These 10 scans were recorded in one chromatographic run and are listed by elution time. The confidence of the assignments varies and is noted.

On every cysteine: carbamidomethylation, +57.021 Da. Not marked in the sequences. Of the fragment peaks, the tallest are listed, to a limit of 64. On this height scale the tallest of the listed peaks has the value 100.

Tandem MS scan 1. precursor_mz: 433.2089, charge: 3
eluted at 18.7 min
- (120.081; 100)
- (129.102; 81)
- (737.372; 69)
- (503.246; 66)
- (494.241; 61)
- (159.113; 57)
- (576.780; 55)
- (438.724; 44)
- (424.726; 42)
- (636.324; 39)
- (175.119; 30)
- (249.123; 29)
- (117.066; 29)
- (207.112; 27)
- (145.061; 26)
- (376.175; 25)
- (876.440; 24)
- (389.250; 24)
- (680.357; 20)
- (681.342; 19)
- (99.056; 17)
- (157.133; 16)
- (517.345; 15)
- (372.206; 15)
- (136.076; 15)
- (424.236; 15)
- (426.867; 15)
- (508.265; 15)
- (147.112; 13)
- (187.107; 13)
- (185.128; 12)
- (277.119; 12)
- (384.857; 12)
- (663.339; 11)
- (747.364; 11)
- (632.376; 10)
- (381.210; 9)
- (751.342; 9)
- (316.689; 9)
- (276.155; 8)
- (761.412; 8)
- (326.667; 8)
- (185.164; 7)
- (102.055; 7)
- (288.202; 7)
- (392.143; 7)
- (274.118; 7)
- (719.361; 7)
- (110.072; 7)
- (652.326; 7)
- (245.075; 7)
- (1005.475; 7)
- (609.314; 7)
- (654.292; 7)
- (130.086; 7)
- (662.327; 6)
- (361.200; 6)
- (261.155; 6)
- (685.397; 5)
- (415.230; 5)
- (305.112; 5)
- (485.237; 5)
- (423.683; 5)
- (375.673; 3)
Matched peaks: 175.119: y(1) +R, 288.202: y(2) +L, 389.250: y(3) +T, 517.345: y(4) +K, 632.376: y(5) +D, 316.689: y(5)++, 761.412: y(6) +E, 381.210: y(6)++, 876.440: y(7) +D, 438.724: y(7)++, 1005.475: y(8) +E, 503.246: y(8)++, 576.780: y(9)++ +F, 384.857: y(9)+++, 145.061: b(2) +GS, 372.206: y(6)-H2O++, 494.241: y(8)-H2O++, 274.118: b(3)-H2O, 117.066: a(2), 426.867: p-H2O+++, 245.075: int(ED), 249.123: int(FE-CO), 277.119: int(FE), 392.143: int(FED), 102.055: E immonium, 120.081: F immonium
Sequence: GSFEDEDKTLR picked at isotope +1, probability 99%
Order not shown by the fragments: G1-S2

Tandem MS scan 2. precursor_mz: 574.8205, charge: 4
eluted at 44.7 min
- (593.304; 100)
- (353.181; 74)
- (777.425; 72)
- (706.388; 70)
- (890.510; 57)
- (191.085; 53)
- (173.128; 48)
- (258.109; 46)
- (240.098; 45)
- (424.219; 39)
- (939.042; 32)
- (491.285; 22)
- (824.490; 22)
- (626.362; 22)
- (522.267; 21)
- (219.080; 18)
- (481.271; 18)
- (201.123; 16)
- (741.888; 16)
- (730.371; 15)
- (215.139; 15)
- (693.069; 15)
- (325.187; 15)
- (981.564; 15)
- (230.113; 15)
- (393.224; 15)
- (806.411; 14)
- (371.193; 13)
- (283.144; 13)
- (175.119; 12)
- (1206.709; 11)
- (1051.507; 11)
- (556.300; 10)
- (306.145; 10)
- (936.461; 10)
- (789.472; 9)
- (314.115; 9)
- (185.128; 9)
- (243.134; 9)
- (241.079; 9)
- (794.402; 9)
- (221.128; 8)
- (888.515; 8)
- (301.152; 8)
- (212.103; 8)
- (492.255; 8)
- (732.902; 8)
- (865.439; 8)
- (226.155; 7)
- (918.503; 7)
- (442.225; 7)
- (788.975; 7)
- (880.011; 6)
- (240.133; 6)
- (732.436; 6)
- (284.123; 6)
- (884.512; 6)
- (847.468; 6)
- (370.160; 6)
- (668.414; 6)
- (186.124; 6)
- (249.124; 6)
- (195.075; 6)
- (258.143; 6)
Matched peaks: 884.512: y(8), 981.564: y(9) +P, 491.285: y(9)++, 1206.709: y(11) +PK, 732.436: y(13)++ +EK, 788.975: y(14)++ +I, 824.490: y(15)++ +A, 888.515: y(16)++ +Q, 939.042: y(17)++ +T, 626.362: y(17)+++, 693.069: y(19)+++ +SI, 219.080: b(2) +SM, 706.388: b(13)++, 258.143: y(2)-H2O, 880.011: y(16)-NH3++, 191.085: a(2), 301.152: int(TQA), 789.472: y(14)++ 13C
Sequence: SMSITQAIEKPKPPEVLGLEK picked at isotope +1, probability 90%
Order not shown by the fragments: S1-M2, S3-I4, E9-K10, P11-K12, P14-K21

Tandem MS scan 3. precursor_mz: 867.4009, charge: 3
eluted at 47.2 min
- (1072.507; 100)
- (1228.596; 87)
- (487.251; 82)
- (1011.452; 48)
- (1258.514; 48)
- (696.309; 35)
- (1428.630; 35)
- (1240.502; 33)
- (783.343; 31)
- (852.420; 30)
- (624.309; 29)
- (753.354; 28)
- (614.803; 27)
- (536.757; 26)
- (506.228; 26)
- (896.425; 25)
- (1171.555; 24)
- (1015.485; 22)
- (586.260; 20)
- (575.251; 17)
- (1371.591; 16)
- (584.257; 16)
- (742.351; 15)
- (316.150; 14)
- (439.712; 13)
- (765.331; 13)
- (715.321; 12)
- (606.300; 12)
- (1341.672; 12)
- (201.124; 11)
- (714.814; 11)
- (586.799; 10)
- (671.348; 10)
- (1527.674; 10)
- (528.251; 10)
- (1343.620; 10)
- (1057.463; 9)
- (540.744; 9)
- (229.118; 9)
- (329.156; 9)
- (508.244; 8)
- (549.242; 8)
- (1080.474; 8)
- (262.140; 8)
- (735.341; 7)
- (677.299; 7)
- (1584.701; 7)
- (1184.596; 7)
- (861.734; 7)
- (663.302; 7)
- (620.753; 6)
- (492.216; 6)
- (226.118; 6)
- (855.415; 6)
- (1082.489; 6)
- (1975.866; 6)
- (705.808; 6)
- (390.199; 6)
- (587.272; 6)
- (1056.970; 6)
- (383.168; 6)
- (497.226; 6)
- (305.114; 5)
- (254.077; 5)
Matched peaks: 262.140: y(2) +DK, 390.199: y(3) +Q, 487.251: y(4) +P, 624.309: y(5) +H, 753.354: y(6) +E, 852.420: y(7) +V, 1015.485: y(8) +Y, 508.244: y(8)++, 1072.507: y(9) +G, 536.757: y(9)++, 1228.596: y(11) +GV, 614.803: y(11)++, 1341.672: y(12) +I, 671.348: y(12)++, 329.156: b(3) +RGD, 492.216: b(4) +Y, 549.242: b(5) +G, 696.309: b(6) +F, 783.343: b(7) +S, 896.425: b(8) +L, 1011.452: b(9) +D, 506.228: b(9)++, 1258.514: b(11) +CS, 1371.591: b(12) +I, 1428.630: b(13) +G, 714.814: b(13)++, 1527.674: b(14) +V, 1584.701: b(15) +G, 1975.866: b(18) +YVE, 1056.970: b(19)++ +H, 606.300: y(5)-H2O, 735.341: y(6)-H2O, 528.251: y(9)-NH3++, 765.331: b(7)-H2O, 383.168: b(7)-H2O++, 439.712: b(8)-H2O++, 497.226: b(9)-H2O++, 1240.502: b(11)-H2O, 620.753: b(11)-H2O++, 677.299: b(12)-H2O++, 705.808: b(13)-H2O++, 201.124: int(SL), 226.118: int(PQ), 229.118: int(LD), 316.150: int(SLD), 715.321: b(13)++ 13C, 1057.463: b(19)++ 13C
Sequence: RGDYGFSLDCSIGVGYVEHPQDK picked at isotope +1, probability 99%
Order not shown by the fragments: R1-D3, C10-S11, D22-K23

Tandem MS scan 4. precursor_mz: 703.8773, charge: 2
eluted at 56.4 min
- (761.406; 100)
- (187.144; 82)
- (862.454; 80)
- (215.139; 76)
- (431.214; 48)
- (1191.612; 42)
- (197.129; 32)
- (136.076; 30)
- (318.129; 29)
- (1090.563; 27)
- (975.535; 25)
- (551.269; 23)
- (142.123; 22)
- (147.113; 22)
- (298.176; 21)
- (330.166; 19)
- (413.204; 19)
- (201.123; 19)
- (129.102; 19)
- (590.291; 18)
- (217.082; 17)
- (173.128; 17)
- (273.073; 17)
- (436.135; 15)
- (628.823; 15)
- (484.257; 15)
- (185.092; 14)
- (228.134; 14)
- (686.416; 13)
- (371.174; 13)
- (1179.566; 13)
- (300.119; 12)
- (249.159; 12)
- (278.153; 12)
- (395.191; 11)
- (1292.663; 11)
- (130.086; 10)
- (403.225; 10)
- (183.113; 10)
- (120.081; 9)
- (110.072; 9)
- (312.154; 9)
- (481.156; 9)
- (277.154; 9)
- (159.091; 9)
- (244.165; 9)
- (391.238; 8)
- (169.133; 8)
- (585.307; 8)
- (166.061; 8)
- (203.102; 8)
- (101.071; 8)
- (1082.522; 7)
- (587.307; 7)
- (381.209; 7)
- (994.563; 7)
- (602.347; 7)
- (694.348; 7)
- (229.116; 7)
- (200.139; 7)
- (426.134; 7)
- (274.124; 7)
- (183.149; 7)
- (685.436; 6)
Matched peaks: 147.113: y(1) +K, 278.153: y(2) +M, 391.238: y(3) +L, 551.269: y(4) +C, 761.406: y(6) +PI, 381.209: y(6)++, 862.454: y(7) +T, 975.535: y(8) +I, 1090.563: y(9) +D, 1191.612: y(10) +T, 1292.663: y(11) +T, 215.139: b(2) +IT, 431.214: b(4) +TD, 129.102: y(1)-H2O, 130.086: y(1)-NH3, 587.307: y(10)-H2O++, 197.129: b(2)-H2O, 298.176: b(3)-H2O, 413.204: b(4)-H2O, 187.144: a(2), 185.092: int(TT-H2O), 203.102: int(TT), 217.082: int(TD), 274.124: int(IC), 300.119: int(TTD-H2O), 312.154: int(TDI-H2O), 318.129: int(TTD), 330.166: int(TDI), 371.174: int(PIC), 484.257: int(PICL)
Sequence: ITTDITPICLMK picked at isotope +1, probability 99%
Order not shown by the fragments: P7-I8

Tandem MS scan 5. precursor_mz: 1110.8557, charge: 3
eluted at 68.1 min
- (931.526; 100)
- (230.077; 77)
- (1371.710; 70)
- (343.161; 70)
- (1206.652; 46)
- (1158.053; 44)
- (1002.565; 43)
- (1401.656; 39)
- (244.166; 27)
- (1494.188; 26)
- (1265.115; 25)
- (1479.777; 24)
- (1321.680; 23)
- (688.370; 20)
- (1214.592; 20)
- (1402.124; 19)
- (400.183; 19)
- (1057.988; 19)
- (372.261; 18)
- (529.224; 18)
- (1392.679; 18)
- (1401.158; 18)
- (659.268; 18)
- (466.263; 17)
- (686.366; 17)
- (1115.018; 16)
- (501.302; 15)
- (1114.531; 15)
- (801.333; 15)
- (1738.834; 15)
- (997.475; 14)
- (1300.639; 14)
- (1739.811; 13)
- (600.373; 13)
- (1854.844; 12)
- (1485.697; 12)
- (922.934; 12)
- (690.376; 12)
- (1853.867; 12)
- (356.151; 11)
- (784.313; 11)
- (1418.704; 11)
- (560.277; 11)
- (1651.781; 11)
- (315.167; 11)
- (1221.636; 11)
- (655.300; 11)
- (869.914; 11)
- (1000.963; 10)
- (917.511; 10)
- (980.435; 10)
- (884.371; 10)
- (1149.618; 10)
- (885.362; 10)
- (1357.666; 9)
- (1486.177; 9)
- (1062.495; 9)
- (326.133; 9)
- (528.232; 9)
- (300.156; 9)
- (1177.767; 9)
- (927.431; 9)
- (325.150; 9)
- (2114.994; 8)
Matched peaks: 244.166: y(2) +PK, 372.261: y(3) +K, 501.302: y(4) +E, 600.373: y(5) +V, 931.526: y(8) +PSF, 466.263: y(8)++, 1002.565: y(9) +A, 1149.618: y(10) +F, 1206.652: y(11) +G, 1321.680: y(12) +D, 1651.781: y(16), 1738.834: y(17) +S, 869.914: y(17)++, 1853.867: y(18) +D, 927.431: y(18)++, 1000.963: y(19)++ +F, 2114.994: y(20) +N, 1057.988: y(20)++, 1114.531: y(21)++ +L, 1158.053: y(22)++ +S, 1214.592: y(23)++ +I, 1265.115: y(24)++ +T, 1300.639: y(25)++ +A, 1357.666: y(26)++ +N, 1401.158: y(27)++ +S, 1494.188: y(29)++ +GE, 230.077: b(2) +ND, 343.161: b(3) +L, 400.183: b(4) +G, 529.224: b(5) +E, 801.333: b(8) +SNA, 1392.679: y(27)-NH3++, 1485.697: y(29)-NH3++, 325.150: b(3)-H2O, 326.133: b(3)-NH3, 784.313: b(8)-NH3, 884.371: b(9)-H2O, 885.362: b(9)-NH3, 997.475: b(10)-H2O, 315.167: a(3), 300.156: int(LGE), 688.370: int(PSFVEK), 1401.656: y(27)++ 13C
Sequence: NDLGESNATISLNFDSGDSADGFAPSFVEKPK picked at isotope +1, probability 99%
Order not shown by the fragments: N1-D2, G17-A20, P25-F27, P31-K32

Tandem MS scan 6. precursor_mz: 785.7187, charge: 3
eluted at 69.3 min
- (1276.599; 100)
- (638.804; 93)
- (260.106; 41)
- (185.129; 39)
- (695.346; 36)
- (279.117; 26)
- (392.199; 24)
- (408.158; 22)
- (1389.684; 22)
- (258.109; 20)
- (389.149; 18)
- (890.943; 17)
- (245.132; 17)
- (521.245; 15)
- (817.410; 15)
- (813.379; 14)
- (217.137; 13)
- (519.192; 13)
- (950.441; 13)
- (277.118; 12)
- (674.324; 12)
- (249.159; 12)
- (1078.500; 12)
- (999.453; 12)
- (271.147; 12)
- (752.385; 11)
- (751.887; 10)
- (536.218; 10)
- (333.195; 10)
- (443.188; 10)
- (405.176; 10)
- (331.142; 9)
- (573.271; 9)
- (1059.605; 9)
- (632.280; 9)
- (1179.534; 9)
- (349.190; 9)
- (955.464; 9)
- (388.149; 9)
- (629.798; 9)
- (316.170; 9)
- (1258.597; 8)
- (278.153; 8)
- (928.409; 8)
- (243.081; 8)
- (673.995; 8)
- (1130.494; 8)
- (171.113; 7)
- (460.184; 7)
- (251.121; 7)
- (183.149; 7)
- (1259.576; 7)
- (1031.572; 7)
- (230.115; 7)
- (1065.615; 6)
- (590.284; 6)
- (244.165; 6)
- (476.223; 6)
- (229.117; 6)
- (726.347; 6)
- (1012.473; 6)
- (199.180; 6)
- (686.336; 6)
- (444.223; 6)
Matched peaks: 278.153: y(2) +MK, 349.190: y(3) +A, 726.347: y(6) +FTE, 813.379: y(7) +S, 950.441: y(8) +H, 1078.500: y(10) +GA, 1276.599: y(12) +PT, 638.804: y(12)++, 1389.684: y(13) +L, 695.346: y(13)++, 751.887: y(14)++ +I, 817.410: y(15)++ +M, 890.943: y(16)++ +F, 955.464: y(17)++ +E, 185.129: b(2) +LA, 316.170: b(3) +M, 573.271: b(5) +QE, 1259.576: y(12)-NH3, 629.798: y(12)-H2O++, 686.336: y(13)-H2O++, 217.137: int(MI-CO), 230.115: int(TGA), 245.132: int(MI), 251.121: int(FM-CO), 258.109: int(QE), 260.106: int(MQ), 277.118: int(EF), 279.117: int(FM), 331.142: int(AMQ), 389.149: int(MQE), 392.199: int(FMI), 405.176: int(QEF), 408.158: int(EFM), 460.184: int(AMQE), 521.245: int(EFMI), 536.218: int(MQEF), 752.385: y(14)++ 13C
Sequence: LAMQEFMILPTGAHSFTEAMK picked at isotope +2, probability 99%
Order not shown by the fragments: L1-A2, P10-T11, G12-A13, F16-E18, M20-K21

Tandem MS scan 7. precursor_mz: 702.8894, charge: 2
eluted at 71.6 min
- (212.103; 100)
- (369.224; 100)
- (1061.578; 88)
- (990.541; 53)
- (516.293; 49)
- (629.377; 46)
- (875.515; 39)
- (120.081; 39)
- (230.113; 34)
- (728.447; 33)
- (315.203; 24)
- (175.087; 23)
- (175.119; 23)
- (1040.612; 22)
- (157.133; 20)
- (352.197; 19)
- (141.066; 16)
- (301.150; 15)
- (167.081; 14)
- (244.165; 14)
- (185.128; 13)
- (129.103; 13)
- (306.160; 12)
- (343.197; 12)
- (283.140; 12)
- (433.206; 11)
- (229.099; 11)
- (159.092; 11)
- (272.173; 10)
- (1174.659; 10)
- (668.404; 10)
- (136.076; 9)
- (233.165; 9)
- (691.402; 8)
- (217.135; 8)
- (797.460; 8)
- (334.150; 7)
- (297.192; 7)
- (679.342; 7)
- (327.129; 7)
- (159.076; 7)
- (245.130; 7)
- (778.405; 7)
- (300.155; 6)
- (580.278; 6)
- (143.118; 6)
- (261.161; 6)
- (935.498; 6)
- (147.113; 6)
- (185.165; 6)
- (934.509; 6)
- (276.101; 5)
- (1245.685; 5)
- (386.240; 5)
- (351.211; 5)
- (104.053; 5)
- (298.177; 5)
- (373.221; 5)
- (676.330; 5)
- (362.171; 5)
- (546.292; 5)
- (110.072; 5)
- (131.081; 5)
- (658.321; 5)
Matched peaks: 175.119: y(1) +R, 272.173: y(2) +P, 369.224: y(3) +P, 516.293: y(4) +F, 629.377: y(5) +I, 728.447: y(6) +V, 875.515: y(7) +F, 990.541: y(8) +D, 1061.578: y(9) +A, 1174.659: y(10) +I, 159.076: b(2) +GT, 230.113: b(3) +A, 343.197: b(4) +I, 676.330: b(7) +ADF, 351.211: y(3)-H2O, 352.197: y(3)-NH3, 141.066: b(2)-H2O, 212.103: b(3)-H2O, 658.321: b(7)-H2O, 131.081: a(2), 315.203: a(4), 157.133: int(AI-CO), 185.128: int(AI), 217.135: int(FP-CO), 233.165: int(IF-CO), 245.130: int(FP), 261.161: int(IF), 300.155: int(IAD), 362.171: int(DFV), 433.206: int(ADFV), 120.081: F immonium
Sequence: GTAIADFVIFPPR picked at isotope +1, probability 99%
Order not shown by the fragments: G1-T2

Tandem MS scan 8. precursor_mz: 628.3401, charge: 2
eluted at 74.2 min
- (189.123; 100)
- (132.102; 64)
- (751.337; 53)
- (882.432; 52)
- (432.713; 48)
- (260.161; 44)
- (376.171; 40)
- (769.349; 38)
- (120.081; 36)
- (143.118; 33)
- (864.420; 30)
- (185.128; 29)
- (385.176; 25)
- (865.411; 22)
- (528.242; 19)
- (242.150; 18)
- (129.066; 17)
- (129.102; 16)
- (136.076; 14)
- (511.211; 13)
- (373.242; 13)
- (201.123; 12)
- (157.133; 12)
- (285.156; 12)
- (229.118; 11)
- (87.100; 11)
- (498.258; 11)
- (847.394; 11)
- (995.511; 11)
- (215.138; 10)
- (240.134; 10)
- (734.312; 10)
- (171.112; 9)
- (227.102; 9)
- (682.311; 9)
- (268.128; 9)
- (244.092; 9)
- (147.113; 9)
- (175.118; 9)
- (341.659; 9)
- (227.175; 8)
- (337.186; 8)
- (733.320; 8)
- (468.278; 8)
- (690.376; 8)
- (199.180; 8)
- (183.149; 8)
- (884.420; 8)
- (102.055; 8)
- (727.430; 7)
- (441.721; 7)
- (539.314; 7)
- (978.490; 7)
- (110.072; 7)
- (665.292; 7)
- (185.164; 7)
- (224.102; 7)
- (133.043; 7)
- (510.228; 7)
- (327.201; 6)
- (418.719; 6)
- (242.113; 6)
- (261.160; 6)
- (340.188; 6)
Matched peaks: 132.102: y(1) +L, 189.123: y(2) +G, 260.161: y(3) +A, 373.242: y(4) +L, 727.430: y(8), 285.156: b(3) +QGV, 528.242: b(5) +EN, 682.311: b(7) +PG, 769.349: b(8) +S, 882.432: b(9) +I, 995.511: b(10) +L, 171.112: y(2)-H2O, 242.150: y(3)-H2O, 268.128: b(3)-NH3, 510.228: b(5)-H2O, 511.211: b(5)-NH3, 665.292: b(7)-NH3, 751.337: b(8)-H2O, 864.420: b(9)-H2O, 865.411: b(9)-NH3, 978.490: b(10)-NH3, 129.066: int(AG), 157.133: int(LA-CO), 185.128: int(LA), 199.180: int(IL-CO), 201.123: int(SI), 224.102: int(PGS-H2O), 227.175: int(IL), 229.118: int(VE), 242.113: int(PGS), 244.092: int(EN), 102.055: E immonium
Sequence: QGVENPGSILAGL picked at isotope +1, probability 99%
Order not shown by the fragments: Q1-V3, E4-N5, P6-G7

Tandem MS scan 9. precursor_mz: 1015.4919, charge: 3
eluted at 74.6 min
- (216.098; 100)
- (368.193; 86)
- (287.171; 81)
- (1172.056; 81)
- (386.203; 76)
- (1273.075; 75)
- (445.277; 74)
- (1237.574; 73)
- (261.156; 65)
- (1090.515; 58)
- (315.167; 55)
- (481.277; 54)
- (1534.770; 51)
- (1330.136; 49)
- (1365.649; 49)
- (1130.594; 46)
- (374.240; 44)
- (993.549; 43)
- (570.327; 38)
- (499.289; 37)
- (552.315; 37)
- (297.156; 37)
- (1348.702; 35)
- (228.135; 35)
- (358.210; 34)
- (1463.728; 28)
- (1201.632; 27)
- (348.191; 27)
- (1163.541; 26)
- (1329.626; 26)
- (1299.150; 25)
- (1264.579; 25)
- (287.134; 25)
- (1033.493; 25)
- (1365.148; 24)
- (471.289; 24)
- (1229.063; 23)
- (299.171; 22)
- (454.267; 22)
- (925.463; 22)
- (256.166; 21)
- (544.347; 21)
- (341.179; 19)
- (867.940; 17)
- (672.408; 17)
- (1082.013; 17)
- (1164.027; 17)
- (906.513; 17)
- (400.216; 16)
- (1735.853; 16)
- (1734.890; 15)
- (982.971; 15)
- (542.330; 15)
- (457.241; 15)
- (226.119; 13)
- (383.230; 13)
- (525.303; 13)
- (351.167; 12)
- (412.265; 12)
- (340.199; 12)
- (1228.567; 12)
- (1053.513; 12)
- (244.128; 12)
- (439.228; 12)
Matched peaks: 261.156: y(2) +NK, 374.240: y(3) +L, 445.277: y(4) +A, 544.347: y(5) +V, 672.408: y(6) +Q, 906.513: y(8) +SF, 993.549: y(9) +S, 1130.594: y(10) +H, 1201.632: y(11) +A, 1348.702: y(12) +F, 1463.728: y(13) +D, 1534.770: y(14) +A, 1734.890: y(16) +SI, 867.940: y(16)++, 925.463: y(17)++ +D, 982.971: y(18)++ +D, 1033.493: y(19)++ +T, 1090.515: y(20)++ +N, 1172.056: y(21)++ +Y, 1237.574: y(22)++ +M, 1273.075: y(23)++ +A, 1329.626: y(24)++ +L, 1365.148: y(25)++ +A, 216.098: b(3) +SAG, 315.167: b(4) +V, 386.203: b(5) +A, 499.289: b(6) +L, 570.327: b(7) +A, 244.128: y(2)-NH3, 1082.013: y(20)-NH3++, 1163.541: y(21)-NH3++, 1228.567: y(22)-H2O++, 1229.063: y(22)-NH3++, 1264.579: y(23)-NH3++, 297.156: b(4)-H2O, 368.193: b(5)-H2O, 481.277: b(6)-H2O, 552.315: b(7)-H2O, 287.171: a(4), 358.210: a(5), 542.330: a(7), 228.135: int(QV), 256.166: int(ALA), 299.171: int(QVA), 1330.136: y(24)++ 13C, 1365.649: y(25)++ 13C
Sequence: SAGVALAMYNTDDSIADFAHSSFQVALNK picked at isotope +1, probability 99%
Order not shown by the fragments: S1-G3, S14-I15, S22-F23, N28-K29

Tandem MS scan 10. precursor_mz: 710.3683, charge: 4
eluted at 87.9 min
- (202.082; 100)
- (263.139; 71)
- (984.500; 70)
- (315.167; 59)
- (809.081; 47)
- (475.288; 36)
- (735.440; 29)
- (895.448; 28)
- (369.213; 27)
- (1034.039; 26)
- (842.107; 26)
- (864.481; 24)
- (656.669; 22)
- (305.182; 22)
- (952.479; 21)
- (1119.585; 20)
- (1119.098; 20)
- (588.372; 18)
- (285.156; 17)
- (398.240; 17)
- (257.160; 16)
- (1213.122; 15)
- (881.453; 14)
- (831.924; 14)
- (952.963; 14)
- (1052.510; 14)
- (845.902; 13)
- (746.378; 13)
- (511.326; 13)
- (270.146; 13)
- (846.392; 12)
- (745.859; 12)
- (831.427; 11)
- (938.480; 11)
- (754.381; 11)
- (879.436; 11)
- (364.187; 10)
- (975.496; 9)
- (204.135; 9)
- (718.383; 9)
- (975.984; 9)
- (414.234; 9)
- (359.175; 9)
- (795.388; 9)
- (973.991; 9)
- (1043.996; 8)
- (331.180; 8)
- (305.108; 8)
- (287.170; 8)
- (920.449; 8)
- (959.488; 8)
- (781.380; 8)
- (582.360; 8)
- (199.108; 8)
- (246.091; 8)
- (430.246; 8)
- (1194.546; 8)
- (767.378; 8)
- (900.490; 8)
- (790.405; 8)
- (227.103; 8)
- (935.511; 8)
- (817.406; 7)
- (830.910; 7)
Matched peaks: none
Sequence: none found

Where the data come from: Sample species: Psylliodes chrysocephalus. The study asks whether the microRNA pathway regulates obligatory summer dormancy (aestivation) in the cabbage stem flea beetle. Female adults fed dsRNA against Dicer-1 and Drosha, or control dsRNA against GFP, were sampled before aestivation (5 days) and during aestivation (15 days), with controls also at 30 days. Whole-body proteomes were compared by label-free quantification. Sample conditions: material: whole body, adult females (pool of 4). The proteins were cleaved with trypsin. Fragment spectra were generated by HCD and measured on Q Exactive.